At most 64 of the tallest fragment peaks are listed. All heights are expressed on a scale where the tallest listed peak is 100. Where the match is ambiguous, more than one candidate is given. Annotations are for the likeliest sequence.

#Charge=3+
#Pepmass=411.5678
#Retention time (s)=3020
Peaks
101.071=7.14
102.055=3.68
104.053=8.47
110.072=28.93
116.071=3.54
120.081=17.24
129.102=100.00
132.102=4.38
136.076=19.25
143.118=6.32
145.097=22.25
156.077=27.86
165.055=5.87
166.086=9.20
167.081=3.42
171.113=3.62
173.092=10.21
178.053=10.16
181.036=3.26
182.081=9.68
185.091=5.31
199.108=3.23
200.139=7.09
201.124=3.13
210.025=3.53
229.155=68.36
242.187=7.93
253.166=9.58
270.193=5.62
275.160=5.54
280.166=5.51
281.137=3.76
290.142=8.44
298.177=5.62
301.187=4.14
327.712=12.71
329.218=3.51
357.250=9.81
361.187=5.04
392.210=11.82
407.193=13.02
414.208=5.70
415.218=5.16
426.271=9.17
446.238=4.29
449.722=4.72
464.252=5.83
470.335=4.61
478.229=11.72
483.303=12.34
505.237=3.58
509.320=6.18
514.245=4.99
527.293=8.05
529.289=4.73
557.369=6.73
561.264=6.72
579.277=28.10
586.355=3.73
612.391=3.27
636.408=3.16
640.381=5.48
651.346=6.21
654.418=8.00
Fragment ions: 132.102 is y1; 229.155 is y2; 357.250 is y3; 470.335 is y4; 557.369 is y5; 654.418 is y6; 327.712 is y6^2+; 173.092 is b2; 301.187 is b3; 464.252 is b4; 579.277 is b5; 290.142 is b5^2+; 636.408 is y6-H2O; 446.238 is b4-H2O; 561.264 is b5-H2O; 281.137 is b5-H2O^2+; 145.097 is a2; 280.166 is internal PSL-H2O; 298.177 is internal PSL; 329.218 is internal SLK; 407.193 is internal KYD; 426.271 is internal PSLK; 478.229 is internal AKYD; 136.076 is immonium Y
Rank 1: TAKYDPSLKPL (confidence 0.99)
Mods: none
Molecular formula: C57H93N13O17
Calculated mass: 1231.6812 Da
Organism: Homo sapiens
Specificity: one end was not made by the enzyme
Order not fixed by the main ion series: T1-A2

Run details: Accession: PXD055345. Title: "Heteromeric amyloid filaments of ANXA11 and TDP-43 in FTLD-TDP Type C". Organism: Homo sapiens. The sample: material: prefrontal cortex, sarkosyl-insoluble filament extract; clinical group: FTLD-TDP type C; extract: sarkosyl-insoluble, chymotrypsin digest; fraction: 3. For digestion, chymotrypsin was used. For these measurements the instrument was Q Exactive Plus and fragmentation was done by HCD.